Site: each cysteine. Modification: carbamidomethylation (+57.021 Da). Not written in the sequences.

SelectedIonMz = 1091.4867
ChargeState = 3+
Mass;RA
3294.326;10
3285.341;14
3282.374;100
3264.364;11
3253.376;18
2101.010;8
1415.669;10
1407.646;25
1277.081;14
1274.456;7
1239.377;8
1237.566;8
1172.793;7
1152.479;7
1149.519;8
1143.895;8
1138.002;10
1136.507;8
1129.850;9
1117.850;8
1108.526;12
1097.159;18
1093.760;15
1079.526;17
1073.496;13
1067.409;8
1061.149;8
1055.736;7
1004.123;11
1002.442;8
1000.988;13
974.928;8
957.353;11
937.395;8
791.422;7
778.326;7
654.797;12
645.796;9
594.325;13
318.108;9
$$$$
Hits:
#1 DAMM(ox)SQNYSETPGPEVIVNNQCSTTNLQK, probability 0.50
#2 DAM(ox)MSQNYSETPGPEVIVNNQCSTTNLQK, probability 0.10
Neutral mass: 3271.438 Da
Ion assignments under the best match: [(791.422, "y7"), (1079.526, "y9"), (318.108, "b3"), (957.353, "b8"), (1274.456, "b11"), (645.796, "y11-NH3++")]

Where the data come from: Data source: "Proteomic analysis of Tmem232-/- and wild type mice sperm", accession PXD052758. The sample was taken from Mus musculus. For digestion, trypsin was used. The peptides were measured on timsTOF Pro. Fragments with a clear isotope pattern were recalculated as singly charged ions.